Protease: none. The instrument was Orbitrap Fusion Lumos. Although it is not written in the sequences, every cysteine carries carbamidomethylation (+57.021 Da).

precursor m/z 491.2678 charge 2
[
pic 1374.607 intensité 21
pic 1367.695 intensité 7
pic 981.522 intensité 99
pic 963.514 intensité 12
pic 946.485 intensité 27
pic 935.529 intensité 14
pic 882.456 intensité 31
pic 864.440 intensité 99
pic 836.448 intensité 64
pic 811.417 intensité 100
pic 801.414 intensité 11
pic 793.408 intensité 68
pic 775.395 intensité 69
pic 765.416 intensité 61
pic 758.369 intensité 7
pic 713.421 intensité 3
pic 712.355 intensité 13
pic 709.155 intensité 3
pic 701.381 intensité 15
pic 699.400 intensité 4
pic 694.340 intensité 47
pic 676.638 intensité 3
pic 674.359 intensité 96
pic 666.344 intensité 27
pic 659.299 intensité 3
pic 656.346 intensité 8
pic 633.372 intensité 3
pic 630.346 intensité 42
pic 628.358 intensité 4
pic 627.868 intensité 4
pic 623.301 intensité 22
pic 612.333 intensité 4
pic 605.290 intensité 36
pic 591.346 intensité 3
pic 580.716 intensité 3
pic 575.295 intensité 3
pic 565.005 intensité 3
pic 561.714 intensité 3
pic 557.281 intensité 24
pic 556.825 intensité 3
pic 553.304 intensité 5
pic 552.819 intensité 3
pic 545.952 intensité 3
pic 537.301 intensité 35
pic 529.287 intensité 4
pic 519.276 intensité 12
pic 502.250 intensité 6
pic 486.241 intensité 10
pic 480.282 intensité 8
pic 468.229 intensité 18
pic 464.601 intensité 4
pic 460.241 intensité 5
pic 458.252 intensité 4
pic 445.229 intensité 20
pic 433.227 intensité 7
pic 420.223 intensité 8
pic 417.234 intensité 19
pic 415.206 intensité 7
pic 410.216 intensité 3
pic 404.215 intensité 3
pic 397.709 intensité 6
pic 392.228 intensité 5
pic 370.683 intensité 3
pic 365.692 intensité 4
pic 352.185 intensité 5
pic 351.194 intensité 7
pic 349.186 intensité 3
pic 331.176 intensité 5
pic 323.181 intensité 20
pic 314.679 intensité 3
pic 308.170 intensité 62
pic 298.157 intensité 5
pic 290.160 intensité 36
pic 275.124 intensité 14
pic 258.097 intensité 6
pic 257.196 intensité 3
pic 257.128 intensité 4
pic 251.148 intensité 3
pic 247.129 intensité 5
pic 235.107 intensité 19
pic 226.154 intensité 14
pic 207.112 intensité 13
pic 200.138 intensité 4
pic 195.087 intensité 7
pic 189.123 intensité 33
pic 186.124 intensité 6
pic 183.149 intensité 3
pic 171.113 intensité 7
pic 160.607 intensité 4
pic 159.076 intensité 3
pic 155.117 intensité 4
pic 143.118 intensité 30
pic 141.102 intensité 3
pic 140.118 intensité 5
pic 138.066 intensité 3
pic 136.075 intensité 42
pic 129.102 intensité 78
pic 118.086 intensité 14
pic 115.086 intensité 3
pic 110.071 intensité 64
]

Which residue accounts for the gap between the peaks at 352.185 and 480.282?
Subtraction gives 128.097, which matches the residue mass of lysine (K) (128.095).

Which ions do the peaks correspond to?
y(1) +V: 118.086
y(2) +A: 189.123
y(3) +Y: 352.185
y(4) +K: 480.282
y(5) +G: 537.301
y(6) +H: 674.359
y(7) +H: 811.417
b(2) +GL: 171.113
b(3) +H: 308.170
b(4) +H: 445.229
b(5) +G: 502.250
b(6) +K: 630.346
b(7) +Y: 793.408
b(8) +A: 864.440
b(3)-H2O: 290.160
b(6)-H2O: 612.333
b(7)-H2O: 775.395
a(2): 143.118
a(4): 417.234
a(7): 765.416
a(8): 836.448
precursor: 981.522
internal GK: 186.124
internal HG: 195.087
internal YA-CO: 207.112
internal YA: 235.107
internal HH-CO: 247.129
internal LH: 251.148
internal HH: 275.124
internal HGK: 323.181
internal GKY: 349.186
internal GKYA: 420.223
internal HHGK: 460.241
internal HGKY: 486.241
imm H: 110.071
imm Y: 136.075

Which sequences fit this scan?
1) GLHHGKYAV (high)

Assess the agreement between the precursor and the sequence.
m/z (calc) = 491.2669; error = +1.9 ppm.

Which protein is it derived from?
CREB3 regulatory factor (CREBRF, Q8IUR6, Homo sapiens), residues 469 to 477.

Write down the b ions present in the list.
b2, b3, b4, b5, b6, b7 and b8.

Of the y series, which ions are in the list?
y1, y2, y3, y4, y5, y6 and y7.